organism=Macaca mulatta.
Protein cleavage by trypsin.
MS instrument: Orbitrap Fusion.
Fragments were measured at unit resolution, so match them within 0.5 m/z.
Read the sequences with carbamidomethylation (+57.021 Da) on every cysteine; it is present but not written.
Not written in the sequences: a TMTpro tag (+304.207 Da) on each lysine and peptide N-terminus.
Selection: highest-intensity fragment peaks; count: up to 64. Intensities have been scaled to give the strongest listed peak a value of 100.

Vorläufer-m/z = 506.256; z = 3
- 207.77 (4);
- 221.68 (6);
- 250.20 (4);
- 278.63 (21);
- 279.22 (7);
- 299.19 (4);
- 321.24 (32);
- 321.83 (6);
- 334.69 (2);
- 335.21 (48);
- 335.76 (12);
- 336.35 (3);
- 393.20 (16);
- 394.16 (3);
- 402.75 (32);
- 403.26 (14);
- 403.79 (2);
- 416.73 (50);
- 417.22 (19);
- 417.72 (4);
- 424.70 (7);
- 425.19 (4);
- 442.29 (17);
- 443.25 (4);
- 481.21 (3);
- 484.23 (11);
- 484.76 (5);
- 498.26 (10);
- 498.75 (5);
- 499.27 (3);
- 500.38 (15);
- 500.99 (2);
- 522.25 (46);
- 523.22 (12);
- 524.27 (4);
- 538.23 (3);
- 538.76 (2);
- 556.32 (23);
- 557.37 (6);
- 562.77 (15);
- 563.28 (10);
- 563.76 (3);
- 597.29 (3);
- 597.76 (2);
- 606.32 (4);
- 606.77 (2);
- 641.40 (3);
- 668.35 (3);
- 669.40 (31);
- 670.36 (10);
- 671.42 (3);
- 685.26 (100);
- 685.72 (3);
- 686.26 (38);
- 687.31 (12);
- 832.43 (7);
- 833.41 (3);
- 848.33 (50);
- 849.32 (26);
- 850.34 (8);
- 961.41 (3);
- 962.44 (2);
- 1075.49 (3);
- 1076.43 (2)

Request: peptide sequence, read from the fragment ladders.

The precursor is at m/z 506.256, its charge is 3+, and its neutral mass is 1515.746 Da.

For the y series, read from the C-terminus and start from water plus a proton (19.018):
y? 393.20: +374.18 = an unresolved gap
y? 522.25: +129.05 = E
y? 685.26: +163.01 = Y
y? 848.33: +163.07 = Y
y? 961.41: +113.08 = L/I
y? 1075.49: +114.08 = tentatively N, or G + G
How far from the last y ion to MH+? 441.26 = H with the terminal +304.21

b-ion series, N-terminus onward, starting at 1.007 (a proton):
b1 442.29: +441.28 = H with the terminal +304.21
b? 556.32: +114.03 = tentatively N, or G + G
b? 669.40: +113.08 = L/I
b? 832.43: +163.03 = Y

That gives H{114.03}LYYE{374.18}; these steps do not settle the rest. L = Leu or Ile.

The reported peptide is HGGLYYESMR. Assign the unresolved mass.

114.03 Da is GG, whose residues add up to 114.043.
374.18 Da is SMR, whose residues add up to 374.174.
Calculated mass 1515.746 Da; observed 1515.746 Da.

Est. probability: 99%
Matched peaks:
- b1++, 221.68
- b2++, 250.20
- b3++, 278.63
- b4++, 335.21
- y3, 393.20
- y3 isotope, 394.16
- b5++, 416.73
- y6++, 424.70
- b1, 442.29
- b1 isotope, 443.25
- b6++, 498.26
- p-H2O+++, 500.38
- y4, 522.25
- y4 isotope, 523.22
- b3, 556.32
- b3 isotope, 557.37
- b7++, 562.77
- b8++, 606.32
- a4, 641.40
- b4, 669.40
- b4 isotope, 670.36
- y5, 685.26
- b5, 832.43
- b5 isotope, 833.41
- y6, 848.33
- y6 isotope, 849.32
- y7, 961.41
- y7 isotope, 962.44
- y9, 1075.49
- y9 isotope, 1076.43